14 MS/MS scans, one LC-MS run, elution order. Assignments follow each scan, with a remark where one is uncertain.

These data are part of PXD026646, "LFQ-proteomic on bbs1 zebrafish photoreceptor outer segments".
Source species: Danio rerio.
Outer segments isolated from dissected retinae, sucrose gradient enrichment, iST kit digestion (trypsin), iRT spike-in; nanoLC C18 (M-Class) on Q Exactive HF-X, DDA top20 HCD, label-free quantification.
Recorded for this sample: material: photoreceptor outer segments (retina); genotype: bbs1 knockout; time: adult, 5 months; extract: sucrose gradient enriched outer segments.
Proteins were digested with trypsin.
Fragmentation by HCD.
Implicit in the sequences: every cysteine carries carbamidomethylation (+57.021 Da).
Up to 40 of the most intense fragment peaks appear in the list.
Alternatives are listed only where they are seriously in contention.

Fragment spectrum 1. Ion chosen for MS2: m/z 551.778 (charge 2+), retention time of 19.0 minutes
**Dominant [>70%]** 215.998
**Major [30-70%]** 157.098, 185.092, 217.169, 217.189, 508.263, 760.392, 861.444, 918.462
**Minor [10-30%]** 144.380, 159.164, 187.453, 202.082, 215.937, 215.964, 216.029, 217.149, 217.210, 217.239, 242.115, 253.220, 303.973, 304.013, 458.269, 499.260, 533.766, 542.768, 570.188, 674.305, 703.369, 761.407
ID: SPGTGSSASPVR, secure
Fragment ions: a2 (157.098); b2 (185.092); b3 (242.115); y4 (458.269); y11-H2O^2 (499.260); y11^2 (508.263); p-H2O^2 (542.768); y7 (703.369); y8 (760.392); y9 (861.444); y10 (918.462)

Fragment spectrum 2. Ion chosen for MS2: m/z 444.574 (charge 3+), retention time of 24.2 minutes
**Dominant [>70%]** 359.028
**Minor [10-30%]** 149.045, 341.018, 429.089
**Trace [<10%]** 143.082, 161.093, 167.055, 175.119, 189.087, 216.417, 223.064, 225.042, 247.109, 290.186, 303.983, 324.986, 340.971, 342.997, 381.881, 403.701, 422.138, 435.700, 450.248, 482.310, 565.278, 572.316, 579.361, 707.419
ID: TSPTTHQPPPIR, probable
Fragment ions: a2 (161.093); y1 (175.119); b2 (189.087); y5^2 (290.186); y10^3 (381.881); y4 (482.310); y10^2 (572.316); y5 (579.361); y6 (707.419)

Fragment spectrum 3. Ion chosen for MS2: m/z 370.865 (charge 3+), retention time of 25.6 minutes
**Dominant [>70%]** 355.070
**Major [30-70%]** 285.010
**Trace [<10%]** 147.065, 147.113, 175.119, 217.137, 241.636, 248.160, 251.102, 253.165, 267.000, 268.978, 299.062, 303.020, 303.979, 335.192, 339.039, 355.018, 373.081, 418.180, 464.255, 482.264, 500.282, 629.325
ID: LRETEFSTK, probable
Fragment ions: y1 (147.113); y4^2 (241.636); y2 (248.160); b2-NH3 (253.165); y3 (335.192); y4 (482.264); b4 (500.282); b5 (629.325)

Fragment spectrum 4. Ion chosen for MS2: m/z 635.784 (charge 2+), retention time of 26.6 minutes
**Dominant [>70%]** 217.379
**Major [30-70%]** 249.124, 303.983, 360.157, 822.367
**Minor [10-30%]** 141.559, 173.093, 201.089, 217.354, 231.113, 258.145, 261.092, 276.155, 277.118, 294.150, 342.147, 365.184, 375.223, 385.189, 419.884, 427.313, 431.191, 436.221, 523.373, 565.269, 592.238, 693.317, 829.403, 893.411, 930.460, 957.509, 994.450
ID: EFTAEQEAAM(ox)K, secure
Fragment ions: int TA (173.093); int AE (201.089); a2 (249.124); b2 (277.118); y2 (294.150); b3-H2O (360.157); y3 (365.184); b4-H2O (431.191); y4 (436.221); y5 (565.269); y6 (693.317); y7 (822.367); y8-CH4SO (829.403); y8 (893.411); y9 (994.450)

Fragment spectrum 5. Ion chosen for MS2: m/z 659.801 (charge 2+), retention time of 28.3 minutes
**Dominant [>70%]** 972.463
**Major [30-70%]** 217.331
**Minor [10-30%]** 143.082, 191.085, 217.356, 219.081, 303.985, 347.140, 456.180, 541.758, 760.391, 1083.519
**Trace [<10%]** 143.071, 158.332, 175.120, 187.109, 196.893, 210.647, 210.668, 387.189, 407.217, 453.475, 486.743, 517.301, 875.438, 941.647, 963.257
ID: SMQPDDQLQEK, probable
Fragment ions: a2 (191.085); b2 (219.081); b3 (347.140); y3-NH3 (387.189); y8^2 (486.743); y4 (517.301); y9-H2O^2 (541.758); y6 (760.391); y8 (972.463); y9-NH3 (1083.519)

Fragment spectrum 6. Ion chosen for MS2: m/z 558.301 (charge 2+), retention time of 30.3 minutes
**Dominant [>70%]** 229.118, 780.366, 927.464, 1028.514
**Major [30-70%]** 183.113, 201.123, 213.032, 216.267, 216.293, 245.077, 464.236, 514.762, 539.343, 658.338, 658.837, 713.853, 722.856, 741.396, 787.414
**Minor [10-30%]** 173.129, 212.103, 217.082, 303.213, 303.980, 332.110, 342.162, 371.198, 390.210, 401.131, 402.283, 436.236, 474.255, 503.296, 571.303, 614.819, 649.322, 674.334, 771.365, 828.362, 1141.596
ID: ATGVIAEPETK, probable
Fragment ions: b3-H2O (212.103); y4 (474.255); y6 (674.334); y7 (787.414)
Looks chimeric with: IDESSLTGESDHVRK (3+, m/z 558.28): b2 (229.118); y2 (303.213); y3 (402.283); y4 (539.343); y6 (741.396); y8 (927.464); y9 (1028.514); y10 (1141.596)

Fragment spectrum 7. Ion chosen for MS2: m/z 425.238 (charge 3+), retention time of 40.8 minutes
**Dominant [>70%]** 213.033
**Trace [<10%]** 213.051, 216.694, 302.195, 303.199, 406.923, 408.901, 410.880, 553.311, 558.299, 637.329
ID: APPSLHISAPQR, uncertain
Fragment ions: y10^2 (553.311); y5 (558.299)

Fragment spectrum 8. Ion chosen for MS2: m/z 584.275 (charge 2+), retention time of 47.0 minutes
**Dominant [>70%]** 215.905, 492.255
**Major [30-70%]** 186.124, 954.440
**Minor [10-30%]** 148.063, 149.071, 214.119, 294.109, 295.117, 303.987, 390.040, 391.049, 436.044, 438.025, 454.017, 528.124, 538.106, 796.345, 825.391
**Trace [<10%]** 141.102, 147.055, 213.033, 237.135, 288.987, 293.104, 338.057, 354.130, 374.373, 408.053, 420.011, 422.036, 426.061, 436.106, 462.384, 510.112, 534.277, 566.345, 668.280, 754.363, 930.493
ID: NVEAFDPGYR, probable
Fragment ions: a2 (186.124); b2 (214.119); y4 (492.255); y6 (754.363); y7 (825.391); y8 (954.440)

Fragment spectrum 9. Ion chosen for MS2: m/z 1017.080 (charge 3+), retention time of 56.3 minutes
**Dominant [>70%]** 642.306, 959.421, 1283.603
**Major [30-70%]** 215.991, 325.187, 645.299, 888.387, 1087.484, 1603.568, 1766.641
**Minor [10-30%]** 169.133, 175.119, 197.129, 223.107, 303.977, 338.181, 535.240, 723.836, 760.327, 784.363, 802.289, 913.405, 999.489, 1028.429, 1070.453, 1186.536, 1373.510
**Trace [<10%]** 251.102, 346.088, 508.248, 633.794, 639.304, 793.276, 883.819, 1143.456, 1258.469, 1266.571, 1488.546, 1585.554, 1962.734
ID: SYTRFEEDDDDDDYPVQAQDGSYYR, secure
Fragment ions: int PV-CO (169.133); y1 (175.119); int PV (197.129); a2 (223.107); b2 (251.102); int PVQ (325.187); y2 (338.181); int DDD (346.088); b4 (508.248); y9-H2O^2 (535.240); y11-NH3^2 (633.794); y11^2 (642.306); y5 (645.299); y12^2 (723.836); y6 (760.327); b6 (784.363); b13-H2O^2 (793.276); b13^2 (802.289); b14^2 (883.819); y7 (888.387); b7 (913.405); y8 (959.421); b8 (1028.429); y9-NH3 (1070.453); y9 (1087.484); b9 (1143.456); y10 (1186.536); b10 (1258.469); y11-NH3 (1266.571); y11 (1283.603); b11 (1373.510); b12 (1488.546); b13-H2O (1585.554); b13 (1603.568); b14 (1766.641); b16 (1962.734)

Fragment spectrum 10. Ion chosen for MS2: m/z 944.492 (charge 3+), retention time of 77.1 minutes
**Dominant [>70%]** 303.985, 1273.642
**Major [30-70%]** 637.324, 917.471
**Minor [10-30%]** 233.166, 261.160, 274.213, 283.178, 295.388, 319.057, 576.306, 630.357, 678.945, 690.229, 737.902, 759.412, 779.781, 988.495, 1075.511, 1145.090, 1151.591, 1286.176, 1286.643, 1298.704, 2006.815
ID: FLPGKPVLGTGTQDFPTSASAESSPLAR, probable
Fragment ions: a2 (233.166); b2 (261.160); int PGK (283.178); y6 (630.357); y13^2 (637.324); y7 (759.412); y9 (917.471); y10 (988.495); b23^2 (1145.090); y13 (1273.642); y26^2 (1286.176)

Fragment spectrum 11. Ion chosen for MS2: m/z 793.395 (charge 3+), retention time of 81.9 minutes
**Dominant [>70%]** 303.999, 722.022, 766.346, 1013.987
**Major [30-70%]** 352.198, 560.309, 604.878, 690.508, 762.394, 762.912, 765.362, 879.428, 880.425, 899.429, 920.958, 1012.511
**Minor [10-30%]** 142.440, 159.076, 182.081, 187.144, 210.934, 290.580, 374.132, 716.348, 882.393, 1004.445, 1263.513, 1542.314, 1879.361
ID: TLHWDSDPSTLLLHSDSQLGR, probable
Fragment ions: a2 (187.144); b3 (352.198); y5 (560.309); y14^2 (762.394); y8-NH3 (882.393); y8 (899.429); y17^2 (920.958); y9 (1012.511); y18^2 (1013.987)

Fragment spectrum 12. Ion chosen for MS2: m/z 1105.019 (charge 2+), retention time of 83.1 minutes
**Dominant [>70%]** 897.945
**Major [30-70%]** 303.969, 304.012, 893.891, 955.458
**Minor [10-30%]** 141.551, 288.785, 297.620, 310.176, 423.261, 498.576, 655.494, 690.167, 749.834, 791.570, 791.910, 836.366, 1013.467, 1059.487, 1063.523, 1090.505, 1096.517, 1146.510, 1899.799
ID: SPDDPDRYISPDELADLYK, probable
Fragment ions: y2 (310.176); y3 (423.261); y13^2 (791.910); b15^2 (836.366); b16^2 (893.891); y15^2 (897.945); y16^2 (955.458); b9 (1059.487); y9 (1063.523); p-NH3^2 (1096.517); b10 (1146.510)

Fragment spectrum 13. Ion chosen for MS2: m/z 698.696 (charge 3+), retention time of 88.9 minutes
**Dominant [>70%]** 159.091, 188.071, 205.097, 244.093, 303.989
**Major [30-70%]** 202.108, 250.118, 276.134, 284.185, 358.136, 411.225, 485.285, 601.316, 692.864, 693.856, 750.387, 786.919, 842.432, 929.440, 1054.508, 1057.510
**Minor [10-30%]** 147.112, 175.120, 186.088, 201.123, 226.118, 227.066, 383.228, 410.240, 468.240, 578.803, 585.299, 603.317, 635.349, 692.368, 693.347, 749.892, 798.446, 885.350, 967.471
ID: (pyro)-QSVLGQLTNIQNVDM(ox)GHLK, probable
Fragment ions: y1 (147.112); a4 (383.228); b4 (411.225); b5 (468.240); y5 (601.316); b7-NH3 (692.368); y12^2 (693.347); y13^2 (749.892); y13^2 13C (750.387); y15^2 (842.432); y8 (929.440); y9 (1057.510)

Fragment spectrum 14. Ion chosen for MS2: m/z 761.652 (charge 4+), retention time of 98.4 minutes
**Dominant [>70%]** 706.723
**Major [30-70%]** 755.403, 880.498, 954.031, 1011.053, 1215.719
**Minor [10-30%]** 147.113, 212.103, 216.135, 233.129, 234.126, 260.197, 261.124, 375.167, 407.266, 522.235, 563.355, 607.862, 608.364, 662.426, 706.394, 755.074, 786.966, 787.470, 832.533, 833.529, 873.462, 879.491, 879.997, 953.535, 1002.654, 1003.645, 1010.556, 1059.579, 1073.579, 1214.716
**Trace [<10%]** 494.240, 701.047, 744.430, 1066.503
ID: AQSELVSASDEATRAEVLISIEANEAIVK, uncertain
Fragment ions: y1 (147.113); y7 (744.430); y8 (873.462); y10 (1073.579)
Looks chimeric with: YPNFGEAASKPDGLAVVGVFLK (3+, m/z 760.41): y2 (260.197); b2 (261.124); b3 (375.167); y3 (407.266); b4 (522.235); y5 (563.355); y6 (662.426); y8 (832.533); y12 (1214.716)